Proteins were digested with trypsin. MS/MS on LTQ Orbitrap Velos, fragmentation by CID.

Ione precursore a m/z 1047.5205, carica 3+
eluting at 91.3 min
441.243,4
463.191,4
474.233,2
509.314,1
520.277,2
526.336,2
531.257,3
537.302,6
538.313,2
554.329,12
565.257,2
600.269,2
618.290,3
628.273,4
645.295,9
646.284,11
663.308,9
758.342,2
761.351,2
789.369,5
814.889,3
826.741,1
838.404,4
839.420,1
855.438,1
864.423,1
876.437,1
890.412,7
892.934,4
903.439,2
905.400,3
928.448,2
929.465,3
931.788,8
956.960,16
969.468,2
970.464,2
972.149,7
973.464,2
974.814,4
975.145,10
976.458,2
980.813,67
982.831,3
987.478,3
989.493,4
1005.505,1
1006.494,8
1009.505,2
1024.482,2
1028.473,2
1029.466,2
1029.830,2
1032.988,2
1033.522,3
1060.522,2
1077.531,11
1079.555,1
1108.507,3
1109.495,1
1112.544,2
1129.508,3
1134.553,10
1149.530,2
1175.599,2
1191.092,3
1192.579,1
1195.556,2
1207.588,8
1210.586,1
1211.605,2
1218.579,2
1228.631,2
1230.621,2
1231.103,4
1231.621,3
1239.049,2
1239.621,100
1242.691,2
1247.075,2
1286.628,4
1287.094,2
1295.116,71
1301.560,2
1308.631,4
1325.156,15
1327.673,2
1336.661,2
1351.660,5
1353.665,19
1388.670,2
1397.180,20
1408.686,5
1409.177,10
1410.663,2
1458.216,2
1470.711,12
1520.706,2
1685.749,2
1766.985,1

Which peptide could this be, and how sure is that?
TVFSGGNPLNAAVGAGVLTLGDSHGGAIEQ[Deamidated]CAR
Reliability: 0.90

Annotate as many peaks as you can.
1239.621 is y26++, 980.813 is y31+++, 1397.180 is y30++, 1353.665 is y29++, 956.960 is y20++, 1325.156 is y28++, 1470.711 is y31++, 646.284 is b7-NH3+, 1077.531 is y23++, 1134.553 is y24++, 663.308 is b7+, 645.295 is b7-H2O+, 931.788 is y30+++, 1006.494 is y21++, 892.934 is y18++, 1231.103 is y26-NH3++, 814.889 is y16++, 1129.508 is y11+, 1191.092 is y25++, 531.257 is b6-H2O+, 905.400 is y9+, 987.478 is b10+, 970.464 is b10-NH3+, 1228.631 is b13+, 969.468 is b10-H2O+, 1211.605 is b13-NH3+, 928.448 is y19++, 1301.560 is y13+, 1230.621 is y26-H2O++, 474.233 is b5-H2O+, 1388.670 is y30-NH3++, 565.257 is y11++, 758.342 is y15++, 1112.544 is b12-NH3+, 1175.599 is b26++, 855.438 is b9-H2O+, 864.423 is y17++